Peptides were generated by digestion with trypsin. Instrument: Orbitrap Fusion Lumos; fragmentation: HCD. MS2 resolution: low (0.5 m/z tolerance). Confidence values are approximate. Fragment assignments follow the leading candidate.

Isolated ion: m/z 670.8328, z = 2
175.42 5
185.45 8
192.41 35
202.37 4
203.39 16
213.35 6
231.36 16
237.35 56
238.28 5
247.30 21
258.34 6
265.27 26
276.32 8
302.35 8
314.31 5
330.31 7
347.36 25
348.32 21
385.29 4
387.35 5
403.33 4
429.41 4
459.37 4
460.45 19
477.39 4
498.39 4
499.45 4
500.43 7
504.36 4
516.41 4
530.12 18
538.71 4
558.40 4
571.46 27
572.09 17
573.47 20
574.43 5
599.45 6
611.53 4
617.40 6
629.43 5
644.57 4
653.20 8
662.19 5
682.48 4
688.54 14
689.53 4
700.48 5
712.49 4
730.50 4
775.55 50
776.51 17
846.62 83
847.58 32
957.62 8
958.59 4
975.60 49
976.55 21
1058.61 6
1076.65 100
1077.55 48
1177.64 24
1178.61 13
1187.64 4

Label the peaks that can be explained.
276.32  y2
347.36  y3
460.45  y4
573.47  y5
688.54  y6
775.55  y7
846.62  y8
975.60  y9
1076.65  y10
1177.64  y11
265.27  b2
258.34  y2-H2O
330.31  y3-NH3
957.62  y9-H2O
1058.61  y10-H2O
530.12  y10-H2O^2+
247.30  b2-H2O
477.39  b4-H2O
237.35  a2
574.43  y5 iso1
689.53  y6 iso1
776.51  y7 iso1
847.58  y8 iso1
1077.55  y10 iso1
1178.61  y11 iso1

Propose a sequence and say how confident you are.
  YTTEASDLLAEK (confidence 99%)

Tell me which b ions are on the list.
b2.

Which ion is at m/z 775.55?
The signal at m/z 775.55 corresponds to y7, namely the last 7 residues (SDLLAEK), charge 1+.